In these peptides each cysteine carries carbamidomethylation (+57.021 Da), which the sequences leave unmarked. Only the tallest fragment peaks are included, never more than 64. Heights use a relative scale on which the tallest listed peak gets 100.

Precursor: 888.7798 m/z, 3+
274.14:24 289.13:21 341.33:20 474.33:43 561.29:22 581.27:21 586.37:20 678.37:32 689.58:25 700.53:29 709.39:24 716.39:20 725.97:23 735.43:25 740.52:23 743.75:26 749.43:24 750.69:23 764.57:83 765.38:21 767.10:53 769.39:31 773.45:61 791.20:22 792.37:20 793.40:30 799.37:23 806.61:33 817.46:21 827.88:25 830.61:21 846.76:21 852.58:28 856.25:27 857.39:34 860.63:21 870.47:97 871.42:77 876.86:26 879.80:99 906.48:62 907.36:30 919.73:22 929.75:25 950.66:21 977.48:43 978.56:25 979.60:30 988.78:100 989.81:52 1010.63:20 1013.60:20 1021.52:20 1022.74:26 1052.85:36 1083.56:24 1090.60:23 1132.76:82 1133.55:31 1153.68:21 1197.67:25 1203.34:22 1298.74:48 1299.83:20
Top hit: GMVLCKPGSTTPHTDFEGQVYVLK - probable
Modified residues: only the fixed ones | Molecular formula: C118H186N30O36S2 | Precursor error: +3.3 ppm | Intensity explained: 29% | Bond coverage: 12 of 23 | Source protein: Elongation factor Tu (tuf, U1G9Y4) | Residues: 293-316 | Residues whose order the peaks leave open: G1-V3, L4-C5, P7-T10, P12-H13, D15-E17, V20-Y21, L23-K24
Labelled peaks: 749.43: y6 | 806.61: y7 | 1197.67: y10 | 1298.74: y11 | 767.10: y13^2 | 817.46: y14^2 | 988.78: y18^2 | 1052.85: y19^2 | 793.40: y21^3 | 561.29: b5 | 689.58: b6 | 1022.74: b19^2 | 1153.68: b21^2 | 1203.34: b22^2 | 341.33: y3-H2O | 1013.60: b10-H2O or b19-H2O^2 | 1132.76: y20^2 or b11 | 1299.83: y11 M+1

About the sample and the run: Organism: Cutibacterium granulosum DSM 20700. Enzyme: trypsin. Instrument used: Orbitrap Fusion Lumos. Fragmentation used: CID. Fragment tolerance: 0.5 m/z.